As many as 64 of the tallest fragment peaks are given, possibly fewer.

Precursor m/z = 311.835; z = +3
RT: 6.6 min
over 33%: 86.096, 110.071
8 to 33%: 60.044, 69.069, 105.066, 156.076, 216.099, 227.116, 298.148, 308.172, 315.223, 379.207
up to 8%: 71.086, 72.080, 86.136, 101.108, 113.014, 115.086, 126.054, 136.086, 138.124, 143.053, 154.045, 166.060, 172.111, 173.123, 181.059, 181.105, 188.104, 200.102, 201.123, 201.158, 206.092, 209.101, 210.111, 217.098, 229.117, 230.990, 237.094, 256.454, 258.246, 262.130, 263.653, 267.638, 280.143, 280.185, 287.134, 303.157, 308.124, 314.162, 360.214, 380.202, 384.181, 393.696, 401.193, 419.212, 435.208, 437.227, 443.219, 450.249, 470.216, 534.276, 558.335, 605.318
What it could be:
1. ISQAVHAAH (secure, 99%)
Molecular formula: C40H64N14O12 | Monoisotopic mass: 932.4828 Da | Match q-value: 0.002 | Order not fixed by the main ion series: I1-S2
Fragment assignments: imm(S) 60.044; imm(V) 72.080; imm(L/I) 86.096; imm(H) 110.071; y1+ 156.076; internal QA 200.102; b2+ 201.123; y2-H2O+ 209.101; internal SQ 216.099; y2+ 227.116; y5++ 267.638; internal SQA 287.134; y3+ 298.148; y6++ 303.157; internal AVH 308.172; internal AVHA 379.207; y4+ 435.208; y5+ 534.276; y6+ 605.318

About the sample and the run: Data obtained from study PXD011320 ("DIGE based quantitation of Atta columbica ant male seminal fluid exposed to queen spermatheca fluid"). enzyme=trypsin. Tandem mass spectra were obtained on 6550 iFunnel Q-TOF LC/MS.